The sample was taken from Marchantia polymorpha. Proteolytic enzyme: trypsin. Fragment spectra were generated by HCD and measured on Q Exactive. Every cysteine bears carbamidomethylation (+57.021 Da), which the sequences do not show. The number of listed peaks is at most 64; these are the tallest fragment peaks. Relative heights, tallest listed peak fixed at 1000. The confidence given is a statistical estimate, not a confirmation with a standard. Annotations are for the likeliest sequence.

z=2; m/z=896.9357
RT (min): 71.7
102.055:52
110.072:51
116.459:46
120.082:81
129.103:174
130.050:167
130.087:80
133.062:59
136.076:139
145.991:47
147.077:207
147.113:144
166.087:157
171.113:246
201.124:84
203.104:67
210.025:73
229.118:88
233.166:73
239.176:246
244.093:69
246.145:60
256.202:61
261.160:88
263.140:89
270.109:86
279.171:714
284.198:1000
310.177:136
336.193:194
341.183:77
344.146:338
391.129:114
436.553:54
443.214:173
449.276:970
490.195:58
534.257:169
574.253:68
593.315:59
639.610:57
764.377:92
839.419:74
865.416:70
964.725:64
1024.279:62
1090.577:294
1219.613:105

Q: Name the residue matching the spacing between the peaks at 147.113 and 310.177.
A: Observed 163.064, residue mass 163.063, matched to tyrosine (Y).

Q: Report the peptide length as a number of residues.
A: 15 residues long.

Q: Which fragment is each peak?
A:
147.113	y1
310.177	y2
764.377	y6
865.416	y7
1090.577	y9
1219.613	y10
839.419	y14++
229.118	b2
344.146	b3
443.214	b4
574.253	b5
129.103	y1-H2O
130.087	y1-NH3
201.124	a2
102.055	imm(E)
136.076	imm(Y)

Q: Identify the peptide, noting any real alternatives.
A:
- DLDVMEPKTPEDIYK: 99%

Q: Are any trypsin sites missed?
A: Cleavage did not occur after K8; the total is 1.

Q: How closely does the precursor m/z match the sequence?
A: The error is -1.8 ppm relative to the theoretical m/z of 896.9373.

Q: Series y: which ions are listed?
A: y1, y2, y6, y7, y9, y10 and y14.

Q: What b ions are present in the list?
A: b2, b3, b4 and b5.